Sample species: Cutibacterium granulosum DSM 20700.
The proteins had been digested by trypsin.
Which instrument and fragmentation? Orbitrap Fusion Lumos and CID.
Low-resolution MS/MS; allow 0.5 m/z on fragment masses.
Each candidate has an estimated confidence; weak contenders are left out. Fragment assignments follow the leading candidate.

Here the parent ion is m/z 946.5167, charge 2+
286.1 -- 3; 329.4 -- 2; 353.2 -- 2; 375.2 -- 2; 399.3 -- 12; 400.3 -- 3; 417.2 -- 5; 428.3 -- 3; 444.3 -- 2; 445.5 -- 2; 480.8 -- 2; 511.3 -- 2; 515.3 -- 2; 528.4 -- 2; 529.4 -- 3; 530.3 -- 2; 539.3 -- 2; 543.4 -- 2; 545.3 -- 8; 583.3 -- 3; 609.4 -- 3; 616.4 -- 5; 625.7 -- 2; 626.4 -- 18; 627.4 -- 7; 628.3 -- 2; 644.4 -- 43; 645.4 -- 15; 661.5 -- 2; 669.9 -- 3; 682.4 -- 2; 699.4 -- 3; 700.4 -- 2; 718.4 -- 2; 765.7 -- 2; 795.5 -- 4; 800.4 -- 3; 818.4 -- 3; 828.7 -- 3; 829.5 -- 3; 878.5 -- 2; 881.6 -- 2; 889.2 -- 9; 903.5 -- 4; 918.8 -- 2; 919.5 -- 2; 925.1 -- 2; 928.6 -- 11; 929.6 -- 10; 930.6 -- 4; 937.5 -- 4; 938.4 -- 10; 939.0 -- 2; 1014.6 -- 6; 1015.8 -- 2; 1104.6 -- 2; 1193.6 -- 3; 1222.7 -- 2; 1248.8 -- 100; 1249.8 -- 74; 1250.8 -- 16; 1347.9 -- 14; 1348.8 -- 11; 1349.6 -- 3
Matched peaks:
1248.8	y12
1249.8	y12 M+1
644.4	b6
626.4	b6-H2O
645.4	b6 M+1
1347.9	y13
399.3	b4-H2O
1348.8	y13 M+1
938.4	precursor-NH3++
889.2	y17++
545.3	b5
1014.6	y10
616.4	a6
417.2	b4
937.5	precursor-H2O++
1349.6	b13
286.1	b3-H2O
699.4	y7
400.3	b4-H2O M+1
1193.6	b11
878.5	b8
543.4	y5
444.3	y4
Peptide matches:
- DTSLKVPHGEEGVVIGVR (0.99)
PTMs: none
Chemical formula: C82H138N24O27
Calculated monoisotopic mass: 1891.0163 Da
Mass error: +1.3 ppm
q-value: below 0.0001